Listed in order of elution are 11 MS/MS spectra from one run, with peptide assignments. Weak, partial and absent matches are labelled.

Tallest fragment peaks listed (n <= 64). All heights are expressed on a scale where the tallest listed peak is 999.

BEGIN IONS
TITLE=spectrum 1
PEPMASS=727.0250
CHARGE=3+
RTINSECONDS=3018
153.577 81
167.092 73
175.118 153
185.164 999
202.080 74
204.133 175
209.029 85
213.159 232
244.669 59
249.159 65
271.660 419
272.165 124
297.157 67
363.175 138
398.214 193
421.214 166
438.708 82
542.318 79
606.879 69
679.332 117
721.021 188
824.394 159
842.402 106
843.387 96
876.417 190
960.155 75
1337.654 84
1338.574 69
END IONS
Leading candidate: RVEEFNTIFSNPSDNRPR via the M+1 peak (prob. 0.60)
Explained peaks: 175.118 [y1], 542.318 [y4], 271.660 [y4++], 421.214 [y7++], 876.417 [b7], 438.708 [b7++], 1337.654 [b11], 824.394 [y7-NH3], 721.021 [prec-NH3+++]

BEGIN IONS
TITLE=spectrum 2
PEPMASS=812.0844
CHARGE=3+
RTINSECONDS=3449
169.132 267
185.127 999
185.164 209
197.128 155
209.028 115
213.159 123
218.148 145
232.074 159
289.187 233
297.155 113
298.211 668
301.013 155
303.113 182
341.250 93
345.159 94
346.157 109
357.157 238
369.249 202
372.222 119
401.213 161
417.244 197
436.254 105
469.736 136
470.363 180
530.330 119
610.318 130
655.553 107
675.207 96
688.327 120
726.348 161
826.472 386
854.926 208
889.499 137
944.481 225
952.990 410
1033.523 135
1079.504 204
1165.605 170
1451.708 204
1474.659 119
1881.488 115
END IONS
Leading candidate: ALLAC[+57.0215]PVGSIGTEHSNPAQLQAAK via the M+1 peak (prob. 0.90)
Cleavages seen: 11 of 23; Residues whose order the peaks leave open: A1-L2, P6-V7, G8-I10, G11-N16, P17-Q19, A23-K24
Explained peaks: 218.148 [y2], 289.187 [y3], 417.244 [y4], 530.330 [y5], 826.472 [y8], 1451.708 [y14], 854.926 [y17++], 952.990 [y19++], 185.127 [b2], 298.211 [b3], 369.249 [b4], 944.481 [y19-NH3++], 341.250 [a4], 169.132 [internal PV-CO], 197.128 [internal PV], 232.074 [internal AC[+57.0215]], 297.155 [internal PAQ], 345.159 [internal LAC[+57.0215]], 357.157 [internal C[+57.0215]PV]

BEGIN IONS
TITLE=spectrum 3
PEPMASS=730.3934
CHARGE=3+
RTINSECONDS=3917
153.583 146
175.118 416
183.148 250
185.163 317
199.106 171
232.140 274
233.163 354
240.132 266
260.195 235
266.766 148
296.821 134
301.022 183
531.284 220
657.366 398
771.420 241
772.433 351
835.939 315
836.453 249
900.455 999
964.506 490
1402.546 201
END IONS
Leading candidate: FLKEELDRGQSIGALAVEGR via the M+1 peak (prob. 0.90)
Cleavages seen: 9 of 19; Residues whose order the peaks leave open: F1-L2, L6-D7, R8-I12, G13-L15, A16-E18
Explained peaks: 175.118 [y1], 232.140 [y2], 531.284 [y5], 772.433 [y8], 657.366 [y13++], 771.420 [y15++], 835.939 [y16++], 900.455 [y17++], 964.506 [y18++], 233.163 [a2]

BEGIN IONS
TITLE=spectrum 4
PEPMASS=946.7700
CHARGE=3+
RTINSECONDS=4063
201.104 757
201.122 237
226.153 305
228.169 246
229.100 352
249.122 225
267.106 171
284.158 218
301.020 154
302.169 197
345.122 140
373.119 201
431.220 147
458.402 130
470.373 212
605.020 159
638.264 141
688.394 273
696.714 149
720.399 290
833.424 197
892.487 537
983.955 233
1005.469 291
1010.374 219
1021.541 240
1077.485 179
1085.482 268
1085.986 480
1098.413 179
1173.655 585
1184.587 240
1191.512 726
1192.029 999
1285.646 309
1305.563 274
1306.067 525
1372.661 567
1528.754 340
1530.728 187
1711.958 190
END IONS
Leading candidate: KVPMPDC[+57.0215]PSC[+57.0215]HGVSTYEGFTLEAVR via the M+1 peak (prob. 0.99)
Cleavages seen: 11 of 24; Residues whose order the peaks leave open: K1-V2, P3-M4, P5-D6, P8-H11, G12-V13, G18-F19, T20-R25
Explained peaks: 688.394 [y6], 892.487 [y8], 1021.541 [y9], 1184.587 [y10], 1285.646 [y11], 1372.661 [y12], 1528.754 [y14], 1005.469 [y18++], 1085.482 [y19++], 1191.512 [y21++], 1305.563 [y23++], 228.169 [b2], 345.122 [internal C[+57.0215]PS], 638.264 [internal PSC[+57.0215]HGV], 1085.986 [y19++ isotope], 1306.067 [y23++ isotope]

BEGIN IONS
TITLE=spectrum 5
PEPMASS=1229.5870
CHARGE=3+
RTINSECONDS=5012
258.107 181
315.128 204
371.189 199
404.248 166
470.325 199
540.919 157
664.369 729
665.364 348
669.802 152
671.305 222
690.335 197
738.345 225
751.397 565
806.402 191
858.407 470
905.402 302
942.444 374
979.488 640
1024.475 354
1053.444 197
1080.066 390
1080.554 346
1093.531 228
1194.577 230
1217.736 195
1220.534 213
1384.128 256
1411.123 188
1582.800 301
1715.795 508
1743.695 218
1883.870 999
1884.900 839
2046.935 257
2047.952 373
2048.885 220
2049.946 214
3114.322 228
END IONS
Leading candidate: VIFSSSGGAIYGEQEIYPAPESHATNPMSPYGISK via the M+2 peak (prob. 0.80); or VIFSSSGGAIYGEQ[+0.9840]EIYPAPESHATNPMSPYGISK via the M+1 peak (prob. 0.10)
A deamidated peptide is hard to tell from a heavier isotope of the unmodified one.
Explained peaks, assuming the first: 404.248 [y4], 664.369 [y6], 751.397 [y7], 979.488 [y9], 1093.531 [y10], 1194.577 [y11], 1715.795 [y16], 858.407 [y16++], 1883.870 [y18], 942.444 [y18++], 2046.935 [y19], 806.402 [b9], 258.107 [internal EQ], 315.128 [internal GEQ], 371.189 [internal QEI], 2047.952 [y19 isotope]

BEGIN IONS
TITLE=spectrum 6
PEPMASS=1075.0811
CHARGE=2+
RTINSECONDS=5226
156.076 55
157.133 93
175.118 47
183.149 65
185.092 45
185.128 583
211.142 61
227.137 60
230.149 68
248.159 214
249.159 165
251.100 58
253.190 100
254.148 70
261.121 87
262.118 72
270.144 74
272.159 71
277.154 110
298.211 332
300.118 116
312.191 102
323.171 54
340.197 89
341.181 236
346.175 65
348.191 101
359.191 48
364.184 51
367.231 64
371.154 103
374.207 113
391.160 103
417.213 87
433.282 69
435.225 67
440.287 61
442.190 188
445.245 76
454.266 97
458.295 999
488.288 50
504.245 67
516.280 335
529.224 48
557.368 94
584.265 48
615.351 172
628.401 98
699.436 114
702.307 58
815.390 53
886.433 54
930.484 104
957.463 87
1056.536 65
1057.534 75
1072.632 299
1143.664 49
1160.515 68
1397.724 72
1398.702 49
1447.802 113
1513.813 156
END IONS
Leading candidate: IALYSSPSDAAPYIAAVPLTK via the M+1 peak (prob. 0.99)
Cleavages seen: 10 of 20; Residues whose order the peaks leave open: I1-A2, Y4-S6, P7-A10, P12-I14, P18-L19, T20-K21
Explained peaks: 248.159 [y2], 458.295 [y4], 557.368 [y5], 628.401 [y6], 699.436 [y7], 1072.632 [y10], 1143.664 [y11], 1513.813 [y15], 185.128 [b2], 298.211 [b3], 230.149 [y2-H2O], 440.287 [y4-H2O], 157.133 [a2], 183.149 [internal PL-CO], 185.092 [internal SP], 211.142 [internal PL], 249.159 [internal LY-CO], 251.100 [internal YS], 261.121 [internal PY], 277.154 [internal LY], 300.118 [internal PSD], 312.191 [internal PLT], 346.175 [internal LYS-H2O], 348.191 [internal ALY], 364.184 [internal LYS], 371.154 [internal PSDA], 374.207 [internal PYI], 442.190 [internal PSDAA], 445.245 [internal APYI], 516.280 [internal PYIAA], 615.351 [internal PYIAAV]

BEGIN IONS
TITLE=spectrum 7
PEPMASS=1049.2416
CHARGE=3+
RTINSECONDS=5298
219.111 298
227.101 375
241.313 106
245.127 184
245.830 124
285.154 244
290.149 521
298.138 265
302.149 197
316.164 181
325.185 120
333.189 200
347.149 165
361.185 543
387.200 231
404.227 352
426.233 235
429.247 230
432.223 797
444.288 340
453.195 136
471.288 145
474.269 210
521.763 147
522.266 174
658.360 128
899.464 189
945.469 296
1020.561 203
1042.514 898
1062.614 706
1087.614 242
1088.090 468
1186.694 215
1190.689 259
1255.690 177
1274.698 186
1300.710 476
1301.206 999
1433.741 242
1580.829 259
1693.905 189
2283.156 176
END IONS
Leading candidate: AFAAALPEAKPGDLVLFGADKPAVVHDVLGR via the M+1 peak (prob. 0.90)
Cleavages seen: 11 of 30; Residues whose order the peaks leave open: A1-F2, P7-K10, P11-V15, F17-D20, P22-D27, V28-R31
Explained peaks: 444.288 [y4], 1062.614 [y10], 1190.689 [y11], 1580.829 [y15], 1693.905 [y16], 1088.090 [y21++], 1300.710 [y25++], 219.111 [b2], 290.149 [b3], 361.185 [b4], 432.223 [b5], 474.269 [y9-H2O++], 1433.741 [b15-H2O], 333.189 [a4], 404.227 [a5], 298.138 [internal PEA], 426.233 [internal PEAK], 1301.206 [y25++ isotope]

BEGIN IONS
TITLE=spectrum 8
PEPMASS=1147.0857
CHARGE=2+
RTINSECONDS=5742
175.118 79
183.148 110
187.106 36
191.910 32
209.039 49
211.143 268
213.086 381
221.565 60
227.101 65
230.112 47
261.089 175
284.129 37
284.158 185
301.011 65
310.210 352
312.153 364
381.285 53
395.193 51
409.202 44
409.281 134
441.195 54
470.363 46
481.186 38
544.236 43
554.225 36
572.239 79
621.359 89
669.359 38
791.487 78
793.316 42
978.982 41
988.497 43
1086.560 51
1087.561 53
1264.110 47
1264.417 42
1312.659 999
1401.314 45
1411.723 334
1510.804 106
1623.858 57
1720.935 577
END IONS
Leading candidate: MEPDVPLVVPEVNAGALASMPR via the M+1 peak (prob. 0.90)
Cleavages seen: 8 of 21; Residues whose order the peaks leave open: M1-E2, P3-V5, P10-E11, V12-P21
Explained peaks: 175.118 [y1], 1086.560 [y11], 1312.659 [y13], 1411.723 [y14], 1510.804 [y15], 1623.858 [y16], 1720.935 [y17], 261.089 [b2], 572.239 [b5], 554.225 [b5-H2O], 544.236 [a5], 183.148 [internal PL-CO], 211.143 [internal PL], 213.086 [internal PD], 227.101 [internal EP], 310.210 [internal VPL], 312.153 [internal PDV], 409.202 [internal PDVP], 409.281 [internal VPLV], 441.195 [internal EPDV], 621.359 [internal PDVPLV], 1087.561 [y11 isotope]

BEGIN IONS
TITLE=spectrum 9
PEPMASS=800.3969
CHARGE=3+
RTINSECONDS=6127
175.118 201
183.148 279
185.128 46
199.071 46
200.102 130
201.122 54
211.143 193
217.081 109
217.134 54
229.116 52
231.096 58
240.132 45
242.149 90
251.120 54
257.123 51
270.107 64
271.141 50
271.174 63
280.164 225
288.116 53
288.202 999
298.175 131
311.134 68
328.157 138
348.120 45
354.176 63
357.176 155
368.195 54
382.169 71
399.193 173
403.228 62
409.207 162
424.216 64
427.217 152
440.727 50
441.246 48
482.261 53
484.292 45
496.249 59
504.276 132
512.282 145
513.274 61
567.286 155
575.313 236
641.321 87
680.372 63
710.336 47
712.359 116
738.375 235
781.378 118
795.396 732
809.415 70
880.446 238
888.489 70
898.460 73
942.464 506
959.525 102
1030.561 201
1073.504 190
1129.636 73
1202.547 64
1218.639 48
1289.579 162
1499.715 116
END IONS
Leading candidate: AGAQAIEASVPLSEMFGYATDLR via the M+2 peak (prob. 0.99)
Cleavages seen: 18 of 22; Residues whose order the peaks leave open: A1-A3, S9-V10, P11-L12
Explained peaks: 175.118 [y1], 288.202 [y2], 403.228 [y3], 504.276 [y4], 575.313 [y5], 738.375 [y6], 795.396 [y7], 942.464 [y8], 1073.504 [y9], 1202.547 [y10], 1289.579 [y11], 1499.715 [y13], 200.102 [b3], 328.157 [b4], 399.193 [b5], 512.282 [b6], 641.321 [b7], 712.359 [b8], 898.460 [b10], 271.174 [y2-NH3], 311.134 [b4-NH3], 382.169 [b5-NH3], 781.378 [b9-H2O], 880.446 [b10-H2O], 183.148 [internal PL-CO], 185.128 [internal AI], 199.071 [internal SE-H2O], 201.122 [internal LS], 211.143 [internal PL], 217.081 [internal SE], 229.116 [internal DL], 257.123 [internal GAQ], 270.107 [internal EAS-H2O], 271.141 [internal AQA], 280.164 [internal PLS-H2O], 288.116 [internal EAS], 298.175 [internal PLS], 348.120 [internal SEM], 427.217 [internal PLSE]

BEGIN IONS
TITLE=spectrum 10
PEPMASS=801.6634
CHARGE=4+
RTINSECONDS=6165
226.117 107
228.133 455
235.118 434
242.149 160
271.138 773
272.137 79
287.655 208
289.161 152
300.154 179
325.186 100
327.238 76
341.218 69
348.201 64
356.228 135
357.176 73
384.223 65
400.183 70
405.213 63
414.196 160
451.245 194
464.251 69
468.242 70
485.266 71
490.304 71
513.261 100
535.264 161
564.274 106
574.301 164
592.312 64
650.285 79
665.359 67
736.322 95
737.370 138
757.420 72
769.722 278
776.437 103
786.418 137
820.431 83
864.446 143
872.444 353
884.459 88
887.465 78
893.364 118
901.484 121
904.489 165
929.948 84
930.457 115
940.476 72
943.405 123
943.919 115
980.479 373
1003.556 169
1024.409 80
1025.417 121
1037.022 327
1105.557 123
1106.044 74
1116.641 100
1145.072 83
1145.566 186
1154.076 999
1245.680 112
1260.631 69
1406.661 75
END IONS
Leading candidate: GVNIGEINVPHLTDGDIESLLDVLDRENR via the M+1 peak (prob. 0.98)
Cleavages seen: 14 of 28; Residues whose order the peaks leave open: G1-N3, G5-I7, N8-V9, G15-D16, I17-E18, S19-D22, V23-D25, R26-E27, N28-R29
Explained peaks: 289.161 [y2], 574.301 [y4], 287.655 [y4++], 901.484 [y7], 451.245 [y7++], 665.359 [y11++], 786.418 [y13++], 872.444 [y15++], 929.948 [y16++], 980.479 [y17++], 1037.022 [y18++], 1105.557 [y19++], 737.370 [y19+++], 1154.076 [y20++], 769.722 [y20+++], 1260.631 [y22++], 940.476 [y25+++], 271.138 [b3], 384.223 [b4], 272.137 [y2-NH3], 884.459 [y7-NH3], 1145.072 [y20-H2O++], 1145.566 [y20-NH3++], 356.228 [a4], 228.133 [internal NI], 235.118 [internal PH], 300.154 [internal IGE], 348.201 [internal PHL], 357.176 [internal EIN], 414.196 [internal NIGE], 564.274 [internal PHLTD], 930.457 [y16++ isotope]

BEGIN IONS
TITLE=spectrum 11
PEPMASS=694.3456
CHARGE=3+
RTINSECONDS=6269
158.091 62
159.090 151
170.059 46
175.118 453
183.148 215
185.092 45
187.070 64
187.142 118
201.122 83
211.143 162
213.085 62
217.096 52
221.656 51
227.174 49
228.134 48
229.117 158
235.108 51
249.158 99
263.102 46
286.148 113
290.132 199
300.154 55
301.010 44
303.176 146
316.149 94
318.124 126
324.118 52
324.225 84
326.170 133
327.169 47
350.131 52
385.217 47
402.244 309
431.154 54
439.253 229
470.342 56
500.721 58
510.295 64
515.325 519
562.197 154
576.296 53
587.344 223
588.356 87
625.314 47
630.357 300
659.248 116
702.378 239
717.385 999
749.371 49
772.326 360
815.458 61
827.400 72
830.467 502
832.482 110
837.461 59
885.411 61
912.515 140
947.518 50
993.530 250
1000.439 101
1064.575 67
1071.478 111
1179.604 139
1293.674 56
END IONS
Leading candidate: MWEDP[+15.9949]LLDAYLSDIVQR via the M+1 peak (prob. 0.80); or M[+15.9949]WEDPLLDAYLSDIVQR via the M+1 peak (prob. 0.10)
Same sequence; the site is what is uncertain.
Explained peaks, assuming the first: 175.118 [y1], 303.176 [y2], 402.244 [y3], 515.325 [y4], 630.357 [y5], 717.385 [y6], 830.467 [y7], 993.530 [y8], 1064.575 [y9], 1179.604 [y10], 318.124 [b2], 562.197 [b4], 158.091 [y1-NH3], 286.148 [y2-NH3], 385.217 [y3-NH3], 290.132 [a2], 187.070 [internal DA], 201.122 [internal LS], 227.174 [internal LL], 228.134 [internal VQ], 229.117 [internal LD], 235.108 [internal AY], 300.154 [internal LDA], 316.149 [internal LSD], 350.131 [internal DAY], 431.154 [internal WED], 159.090 [immonium W]

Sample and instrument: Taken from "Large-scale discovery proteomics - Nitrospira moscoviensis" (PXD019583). The specimen is from Nitrospira moscoviensis. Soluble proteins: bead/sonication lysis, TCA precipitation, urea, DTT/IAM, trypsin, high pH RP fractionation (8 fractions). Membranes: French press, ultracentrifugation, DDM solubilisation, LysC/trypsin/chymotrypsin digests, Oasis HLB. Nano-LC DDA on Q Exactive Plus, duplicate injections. Experimental condition: run type: fraction series; strain: M-1; genome: NZ_CP011801.1; material: cells; medium: NOB mineral salts medium with nitrite; setting: membrane bioreactor, steady state; extract: soluble protein fraction, high pH reversed-phase fractionated; fraction: high pH fraction 6. Enzyme: trypsin.